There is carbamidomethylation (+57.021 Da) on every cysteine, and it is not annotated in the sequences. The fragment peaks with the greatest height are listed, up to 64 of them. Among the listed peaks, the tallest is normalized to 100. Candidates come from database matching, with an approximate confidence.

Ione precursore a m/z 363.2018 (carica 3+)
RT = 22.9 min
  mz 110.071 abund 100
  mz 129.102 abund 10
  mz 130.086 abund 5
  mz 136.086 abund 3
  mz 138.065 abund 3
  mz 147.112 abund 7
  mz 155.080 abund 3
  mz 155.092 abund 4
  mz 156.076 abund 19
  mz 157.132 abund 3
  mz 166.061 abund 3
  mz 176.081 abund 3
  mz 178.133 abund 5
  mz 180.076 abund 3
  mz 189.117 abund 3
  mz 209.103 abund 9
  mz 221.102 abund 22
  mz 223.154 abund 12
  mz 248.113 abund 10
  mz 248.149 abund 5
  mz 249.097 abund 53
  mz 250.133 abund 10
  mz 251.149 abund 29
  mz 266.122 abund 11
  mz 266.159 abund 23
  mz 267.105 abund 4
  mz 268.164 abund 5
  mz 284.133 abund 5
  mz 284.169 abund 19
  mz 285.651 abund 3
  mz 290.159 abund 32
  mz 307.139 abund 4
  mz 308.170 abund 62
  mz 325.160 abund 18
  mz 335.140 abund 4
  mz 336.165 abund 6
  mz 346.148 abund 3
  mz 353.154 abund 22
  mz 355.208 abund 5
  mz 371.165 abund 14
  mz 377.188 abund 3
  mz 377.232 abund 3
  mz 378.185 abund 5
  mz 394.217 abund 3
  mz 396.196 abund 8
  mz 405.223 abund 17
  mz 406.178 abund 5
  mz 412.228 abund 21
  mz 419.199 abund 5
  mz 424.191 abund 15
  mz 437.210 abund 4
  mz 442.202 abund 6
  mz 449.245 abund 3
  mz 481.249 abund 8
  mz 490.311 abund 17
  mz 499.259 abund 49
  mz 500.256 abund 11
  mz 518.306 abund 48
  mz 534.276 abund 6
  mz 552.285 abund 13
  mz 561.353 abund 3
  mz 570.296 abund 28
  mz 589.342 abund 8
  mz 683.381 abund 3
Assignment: HLGPLASGAHK (very high)
PTMs: none
Calculated mass: 1086.5934 Da
Precursor mass error: -9.0 ppm
Share of listed intensity explained: 68%
Cleavages seen: 9 of 10
Measured neutral mass: 1086.584 Da
Marked peaks:
H immonium: 110.071
y1-H2O: 129.102
y1-NH3: 130.086
y1: 147.112
internal GP: 155.080
internal AH: 209.103
a2: 223.154
y5²⁺: 250.133
b2: 251.149
internal GAH: 266.122
y2-H2O: 266.159
internal LGP: 268.164
y2: 284.169
y6²⁺: 285.651
b3-H2O: 290.159
b3: 308.170
internal SGAH: 353.154
y3: 355.208
y4-H2O: 394.217
b4: 405.223
y4: 412.228
y5-H2O: 481.249
a5: 490.311
y5: 499.259
b5: 518.306
y6-H2O: 552.285
y6: 570.296
b6: 589.342
y7: 683.381

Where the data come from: The sample analysed here came from Homo sapiens. Dissociation method: HCD.